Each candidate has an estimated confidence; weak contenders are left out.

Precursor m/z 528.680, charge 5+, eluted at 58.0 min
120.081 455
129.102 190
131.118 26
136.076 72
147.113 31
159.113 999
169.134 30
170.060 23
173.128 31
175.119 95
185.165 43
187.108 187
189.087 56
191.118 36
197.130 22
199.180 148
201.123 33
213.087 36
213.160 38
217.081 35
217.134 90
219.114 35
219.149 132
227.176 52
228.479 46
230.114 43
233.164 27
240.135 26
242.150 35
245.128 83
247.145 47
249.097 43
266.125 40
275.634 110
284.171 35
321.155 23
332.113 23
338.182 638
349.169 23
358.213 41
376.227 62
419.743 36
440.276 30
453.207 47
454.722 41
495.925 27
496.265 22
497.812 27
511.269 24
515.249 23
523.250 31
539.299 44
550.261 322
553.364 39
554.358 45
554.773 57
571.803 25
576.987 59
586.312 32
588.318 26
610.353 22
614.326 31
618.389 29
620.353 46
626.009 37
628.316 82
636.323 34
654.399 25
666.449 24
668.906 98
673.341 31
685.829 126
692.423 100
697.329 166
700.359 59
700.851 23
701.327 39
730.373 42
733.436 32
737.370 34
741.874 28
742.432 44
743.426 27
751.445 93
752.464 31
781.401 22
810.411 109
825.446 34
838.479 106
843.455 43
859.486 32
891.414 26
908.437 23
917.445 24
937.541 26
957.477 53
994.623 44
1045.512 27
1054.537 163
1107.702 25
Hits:
  SVLLQHQLTHGNEKPFLFPDYR: 0.99
Monoisotopic mass: 2638.3656 Da
Matched intensity: 57%
Cleavages seen: 11 of 21
Protein match: Zinc finger protein 629 (ZNF629, Q9UEG4)
Location: 675-696
Neutral mass: 2638.364 Da
Residues whose order the peaks leave open: S1-V2, L3-Q5, H6-H10, G11-K14
Fragment assignments: 120.081 imm. F, 136.076 imm. Y, 159.113 a2, 175.119 y1, 185.165 internal-VL-CO, 187.108 b2, 199.180 internal-LL-CO, 213.087 internal-PD, 213.160 internal-VL, 217.134 internal-PF-CO, 227.176 internal-LL, 242.150 internal-LQ, 245.128 internal-PF, 266.125 internal-QH, 275.634 y4++, 321.155 y2-NH3, 338.182 y2, 349.169 y5++, 358.213 internal-PFL, 453.207 y3, 550.261 y4, 697.329 y5, 700.359 y17+++, 741.874 y12++, 810.411 y6, 957.477 y7, 1054.537 y8

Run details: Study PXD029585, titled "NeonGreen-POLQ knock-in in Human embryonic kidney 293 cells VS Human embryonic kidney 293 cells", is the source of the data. The sample material stems from Homo sapiens. Sample conditions: strain: HEK-293T; material: nuclear extract; extract: mNeonGreen-Trap immunoprecipitation. The protein sample was treated with trypsin for digestion. How were the spectra acquired? On Orbitrap Exploris 480, using HCD.